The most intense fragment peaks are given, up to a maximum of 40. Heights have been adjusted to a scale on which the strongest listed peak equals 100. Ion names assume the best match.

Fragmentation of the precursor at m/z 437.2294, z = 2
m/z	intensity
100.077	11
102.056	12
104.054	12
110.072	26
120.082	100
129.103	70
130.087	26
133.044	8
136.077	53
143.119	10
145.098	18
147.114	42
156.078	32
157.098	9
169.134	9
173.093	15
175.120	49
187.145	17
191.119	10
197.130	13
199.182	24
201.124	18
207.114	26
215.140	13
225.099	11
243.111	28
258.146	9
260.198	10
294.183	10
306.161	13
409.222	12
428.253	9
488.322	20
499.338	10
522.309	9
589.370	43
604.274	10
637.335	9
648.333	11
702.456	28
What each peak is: y1 +H at 156.08; y2 +S at 243.11; y5 +FDV at 604.27; b2 +VG at 157.10; y2-H2O at 225.10; a2 at 129.10; imm(H) at 110.07; imm(F) at 120.08
Best match: VGLFDVSH
Est. probability: 60%
Precursor neutral mass: 872.444 Da

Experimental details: Origin (species): Candida albicans. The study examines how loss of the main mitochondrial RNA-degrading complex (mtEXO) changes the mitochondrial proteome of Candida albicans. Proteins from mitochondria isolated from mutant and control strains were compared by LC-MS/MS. Peptides were generated by digestion with trypsin. Measured on LTQ Orbitrap Elite (HCD).